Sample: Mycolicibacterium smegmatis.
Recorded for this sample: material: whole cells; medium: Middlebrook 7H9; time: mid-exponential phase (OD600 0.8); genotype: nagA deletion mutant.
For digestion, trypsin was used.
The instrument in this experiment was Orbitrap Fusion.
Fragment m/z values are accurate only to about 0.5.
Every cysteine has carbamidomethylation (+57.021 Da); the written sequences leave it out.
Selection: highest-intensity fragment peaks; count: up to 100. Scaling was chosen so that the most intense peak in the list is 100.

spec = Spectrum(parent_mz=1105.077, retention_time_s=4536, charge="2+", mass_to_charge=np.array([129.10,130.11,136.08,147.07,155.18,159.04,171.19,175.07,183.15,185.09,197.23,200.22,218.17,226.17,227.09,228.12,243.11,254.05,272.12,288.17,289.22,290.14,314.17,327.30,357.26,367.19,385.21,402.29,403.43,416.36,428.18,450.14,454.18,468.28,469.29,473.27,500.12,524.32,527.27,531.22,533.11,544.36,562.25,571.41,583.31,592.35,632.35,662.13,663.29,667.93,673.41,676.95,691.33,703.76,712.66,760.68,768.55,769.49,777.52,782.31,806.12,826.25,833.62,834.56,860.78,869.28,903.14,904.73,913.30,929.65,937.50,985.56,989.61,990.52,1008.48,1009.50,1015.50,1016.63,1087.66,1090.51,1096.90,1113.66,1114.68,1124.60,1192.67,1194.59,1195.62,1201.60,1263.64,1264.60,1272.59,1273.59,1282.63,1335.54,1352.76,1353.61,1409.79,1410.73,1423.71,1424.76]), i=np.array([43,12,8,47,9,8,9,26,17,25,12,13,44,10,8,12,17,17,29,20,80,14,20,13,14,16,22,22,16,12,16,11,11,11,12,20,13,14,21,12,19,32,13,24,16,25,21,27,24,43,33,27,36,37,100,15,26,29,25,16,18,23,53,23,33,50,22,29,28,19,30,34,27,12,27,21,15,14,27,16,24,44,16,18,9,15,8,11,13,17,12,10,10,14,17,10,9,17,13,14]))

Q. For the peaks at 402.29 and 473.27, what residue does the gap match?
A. The separation is 70.98, consistent with alanine (A) at residue mass 71.04.

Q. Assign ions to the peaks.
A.
y1-H2O	129.10
y1	147.07
b2	171.19
y2	218.17
b3	272.12
y3	289.22
a4	357.26
b4-H2O	367.19
b4	385.21
y4	402.29
b5-H2O	468.28
y5	473.27
y6	544.36
b6-NH3	583.31
y7	673.41
b15 2+	712.66
y8-NH3	769.49
b17 2+	833.62
b9	937.50
b10	1008.48
b10 isotope	1009.50
y11	1015.50
b12	1194.59
b12 isotope	1195.62
y13	1201.60
b13-H2O	1263.64
b13-NH3	1264.60
y14	1272.59
y14 isotope	1273.59
b14	1352.76
b14 isotope	1353.61
y15	1409.79
b15	1423.71
b15 isotope	1424.76

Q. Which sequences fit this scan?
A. LGTLTNAEHADASAAIEAAIAAK
Probability: 99%
Not ruled out: none

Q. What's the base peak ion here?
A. Peak m/z 712.66 -> b15 2+: the first 15 residues (LGTLTNAEHADASAA), charge 2+.

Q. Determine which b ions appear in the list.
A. b2, b3, b4, b9, b10, b12, b14, b15 and b17.

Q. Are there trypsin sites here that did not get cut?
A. Missed sites: 0.